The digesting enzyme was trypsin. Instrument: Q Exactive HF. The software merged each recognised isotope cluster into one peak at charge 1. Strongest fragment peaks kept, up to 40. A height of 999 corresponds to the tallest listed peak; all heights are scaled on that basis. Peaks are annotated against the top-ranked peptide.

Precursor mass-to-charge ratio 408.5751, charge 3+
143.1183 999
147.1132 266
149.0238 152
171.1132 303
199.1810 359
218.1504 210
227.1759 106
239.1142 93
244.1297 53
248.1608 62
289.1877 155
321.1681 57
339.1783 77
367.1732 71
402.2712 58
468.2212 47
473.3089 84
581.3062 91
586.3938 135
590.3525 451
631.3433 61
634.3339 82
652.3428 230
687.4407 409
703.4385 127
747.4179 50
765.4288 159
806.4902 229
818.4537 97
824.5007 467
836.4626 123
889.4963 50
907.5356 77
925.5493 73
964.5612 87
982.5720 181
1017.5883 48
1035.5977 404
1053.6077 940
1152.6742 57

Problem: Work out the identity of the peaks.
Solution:
143.12 a2
1053.61 y11
824.50 y8
687.44 y7
1035.60 y11-H2O
171.11 b2
147.11 y1
806.49 y8-H2O
218.15 y2
982.57 y10
289.19 y3
586.39 y6
239.11 int TH
964.56 y10-H2O
473.31 y5
907.54 y9-H2O
925.55 y9
367.17 int AGTH
402.27 y4
1152.67 y12

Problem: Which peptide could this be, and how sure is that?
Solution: AVAGTHTLALAAK (firm)

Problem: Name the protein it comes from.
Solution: Translation initiation factor eIF2B subunit beta (Eif2b2, Q99LD9), residues 247 to 259.